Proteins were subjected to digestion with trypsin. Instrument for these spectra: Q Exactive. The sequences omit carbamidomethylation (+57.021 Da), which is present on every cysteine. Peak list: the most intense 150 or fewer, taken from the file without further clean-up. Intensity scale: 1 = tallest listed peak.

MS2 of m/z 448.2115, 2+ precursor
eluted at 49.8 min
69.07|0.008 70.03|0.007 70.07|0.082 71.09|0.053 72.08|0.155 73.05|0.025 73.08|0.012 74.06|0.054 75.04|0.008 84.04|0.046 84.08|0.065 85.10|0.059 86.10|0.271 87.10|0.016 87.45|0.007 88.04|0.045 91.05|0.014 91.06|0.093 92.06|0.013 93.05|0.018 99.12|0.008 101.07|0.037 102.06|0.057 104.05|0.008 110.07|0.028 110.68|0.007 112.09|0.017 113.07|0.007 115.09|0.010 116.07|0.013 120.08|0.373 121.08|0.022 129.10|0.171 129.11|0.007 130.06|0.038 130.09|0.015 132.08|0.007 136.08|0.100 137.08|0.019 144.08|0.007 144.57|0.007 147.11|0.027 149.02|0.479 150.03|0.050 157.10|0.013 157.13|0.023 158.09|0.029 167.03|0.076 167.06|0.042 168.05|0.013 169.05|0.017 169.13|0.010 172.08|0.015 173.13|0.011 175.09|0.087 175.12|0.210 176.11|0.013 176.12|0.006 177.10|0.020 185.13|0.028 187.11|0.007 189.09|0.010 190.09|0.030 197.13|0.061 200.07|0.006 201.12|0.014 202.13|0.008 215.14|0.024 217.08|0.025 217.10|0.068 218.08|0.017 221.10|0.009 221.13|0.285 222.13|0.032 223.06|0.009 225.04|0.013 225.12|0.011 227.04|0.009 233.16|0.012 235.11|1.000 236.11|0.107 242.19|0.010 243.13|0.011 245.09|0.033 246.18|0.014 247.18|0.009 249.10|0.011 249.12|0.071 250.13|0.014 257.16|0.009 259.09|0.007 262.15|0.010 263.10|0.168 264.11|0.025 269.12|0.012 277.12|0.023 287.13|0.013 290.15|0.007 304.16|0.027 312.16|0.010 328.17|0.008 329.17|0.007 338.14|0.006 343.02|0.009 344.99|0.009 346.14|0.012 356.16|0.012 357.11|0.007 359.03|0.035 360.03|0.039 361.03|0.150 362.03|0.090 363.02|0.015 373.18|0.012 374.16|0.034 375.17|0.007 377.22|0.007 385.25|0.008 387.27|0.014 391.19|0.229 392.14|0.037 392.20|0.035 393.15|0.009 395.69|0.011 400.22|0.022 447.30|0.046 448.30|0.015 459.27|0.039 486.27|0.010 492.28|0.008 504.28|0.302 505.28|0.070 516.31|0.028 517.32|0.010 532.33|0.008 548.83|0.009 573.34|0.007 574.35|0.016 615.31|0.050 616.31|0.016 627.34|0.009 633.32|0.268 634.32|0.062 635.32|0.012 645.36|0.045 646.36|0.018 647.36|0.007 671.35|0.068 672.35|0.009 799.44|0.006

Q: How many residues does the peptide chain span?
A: The peptide has 7 residues.

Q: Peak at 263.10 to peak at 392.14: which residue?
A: The separation is 129.04, consistent with glutamate (E) at residue mass 129.04.

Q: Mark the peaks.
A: 175.12 [y1 +R] | 304.16 [y2 +E] | 391.19 [y3 +S] | 504.28 [y4 +I] | 633.32 [y5 +E] | 263.10 [b2 +DF] | 392.14 [b3 +E] | 158.09 [y1-NH3] | 287.13 [y2-NH3] | 373.18 [y3-H2O] | 374.16 [y3-NH3] | 486.27 [y4-H2O] | 615.31 [y5-H2O] | 245.09 [b2-H2O] | 88.04 [a1] | 235.11 [a2] | 173.13 [int(IS-CO)] | 189.09 [int(SE-CO)] | 201.12 [int(IS)] | 215.14 [int(EI-CO)] | 217.08 [int(SE)] | 225.12 [int(EI-H2O)] | 243.13 [int(EI)] | 249.12 [int(FE-CO)] | 277.12 [int(FE)] | 84.04 [Imm-E-H2O] | 86.10 [Imm-L/I] | 102.06 [Imm-E] | 112.09 [Imm-R-NH3] | 120.08 [Imm-F] | 87.10 [Imm-L/I isotope] | 121.08 [Imm-F isotope] | 176.12 [y1 isotope] | 236.11 [a2 isotope] | 250.13 [int(FE-CO) isotope] | 264.11 [b2 isotope] | 375.17 [y3-NH3 isotope] | 392.20 [y3 isotope] | 393.15 [b3 isotope] | 505.28 [y4 isotope] | 616.31 [y5-H2O isotope] | 634.32 [y5 isotope] | 635.32 [y5 2nd isotope]

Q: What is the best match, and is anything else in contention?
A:
1) DFEISER, 99%

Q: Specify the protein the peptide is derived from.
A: Zgc:64106 (zgc:64106, A0A8P4GEM3), residues 331 to 337; the same sequence is also encoded elsewhere (other genes: 1).